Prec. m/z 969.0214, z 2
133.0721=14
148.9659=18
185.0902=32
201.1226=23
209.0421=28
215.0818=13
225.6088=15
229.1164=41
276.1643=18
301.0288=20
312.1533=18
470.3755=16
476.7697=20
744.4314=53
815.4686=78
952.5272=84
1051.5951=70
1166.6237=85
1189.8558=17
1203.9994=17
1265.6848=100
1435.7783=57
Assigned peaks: 276.1643 y2; 744.4314 y7; 815.4686 y8; 952.5272 y9; 476.7697 y9²⁺; 1051.5951 y10; 1166.6237 y11; 1265.6848 y12; 1435.7783 y14; 229.1164 b2; 312.1533 b3-H2O; 201.1226 a2
First choice: VETTAGIVDVHAGQAVITR
Estimated confidence: very strong
Close rivals: none close
Precursor error: -4.9 ppm | Intensity explained: 77% | From protein: Cupin (NITMOv2_4099, A0A0K2GHS6) | Protein positions: 68-86 | Protein's organism: Nitrospira moscoviensis | Neutral mass: 1936.028 Da | Order taken from the database: V1-E2, T3-A5, G6-I7, G13-I17, T18-R19

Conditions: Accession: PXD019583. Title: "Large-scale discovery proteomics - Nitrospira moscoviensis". Sample from Nitrospira moscoviensis. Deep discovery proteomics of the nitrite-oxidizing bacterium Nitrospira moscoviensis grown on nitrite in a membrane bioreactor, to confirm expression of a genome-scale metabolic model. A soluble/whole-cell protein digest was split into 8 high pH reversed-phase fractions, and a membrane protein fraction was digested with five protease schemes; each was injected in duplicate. Sample conditions: run type: fraction series; strain: M-1; genome: NZ_CP011801.1; material: cells; medium: NOB mineral salts medium with nitrite; setting: membrane bioreactor, steady state; extract: soluble protein fraction, high pH reversed-phase fractionated; fraction: high pH fraction 4. Peptides were generated by digestion with trypsin. Which instrument? Q Exactive.